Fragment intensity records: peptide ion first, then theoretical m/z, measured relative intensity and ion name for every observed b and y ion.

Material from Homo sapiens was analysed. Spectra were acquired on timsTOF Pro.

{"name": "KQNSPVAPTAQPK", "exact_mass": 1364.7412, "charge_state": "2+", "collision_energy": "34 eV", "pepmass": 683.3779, "peaks": [[458.236,86,"b4"],[641.362,69,"y6"],[712.399,92,"y7"],[725.394,97,"b7"],[908.520,100,"y9"],[1122.590,85,"b11"]]}

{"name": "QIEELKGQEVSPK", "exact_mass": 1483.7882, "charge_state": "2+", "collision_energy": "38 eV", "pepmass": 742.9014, "peaks": [[331.198,88,"y3"],[430.266,43,"y4"],[500.235,47,"b4"],[613.319,61,"b5"],[741.414,91,"b6"],[744.389,73,"y7"],[872.484,91,"y8"],[926.494,39,"b8"],[985.568,18,"y9"],[1055.537,88,"b9"],[1114.610,100,"y10"],[1241.637,96,"b11"],[1243.653,44,"y11"],[1356.737,41,"y12"]]}

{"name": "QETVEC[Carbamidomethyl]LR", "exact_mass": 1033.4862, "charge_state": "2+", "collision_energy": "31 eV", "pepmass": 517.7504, "peaks": [[448.234,43,"y3"],[577.276,77,"y4"],[676.345,55,"y5"],[777.392,100,"y6"],[906.435,19,"y7"]]}

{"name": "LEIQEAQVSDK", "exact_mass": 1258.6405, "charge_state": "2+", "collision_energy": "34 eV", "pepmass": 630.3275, "peaks": [[647.336,50,"y6"],[684.356,64,"b6"],[776.378,100,"y7"],[904.437,96,"y8"],[1017.521,59,"y9"]]}

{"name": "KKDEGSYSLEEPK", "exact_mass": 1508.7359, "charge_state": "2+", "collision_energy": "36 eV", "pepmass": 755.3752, "peaks": [[244.166,100,"y2"],[615.335,40,"y5"],[865.430,37,"y7"],[1009.484,32,"y9"],[1137.542,21,"b10"],[1138.526,59,"y10"],[1266.585,75,"b11"],[1381.648,42,"y12"]]}

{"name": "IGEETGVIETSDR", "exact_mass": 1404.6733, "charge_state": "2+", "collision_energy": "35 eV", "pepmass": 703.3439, "peaks": [[587.267,100,"b6"],[607.268,67,"y5"],[686.336,96,"b7"],[720.352,86,"y6"],[876.442,36,"y8"],[928.462,77,"b9"],[977.490,65,"y9"]]}

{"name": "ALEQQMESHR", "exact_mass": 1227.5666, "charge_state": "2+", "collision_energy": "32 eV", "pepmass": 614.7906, "peaks": [[399.210,100,"y3"],[528.253,76,"y4"],[570.288,38,"b5"],[659.293,52,"y5"],[787.352,99,"y6"],[915.410,98,"y7"],[917.403,33,"b8"],[1044.453,46,"y8"]]}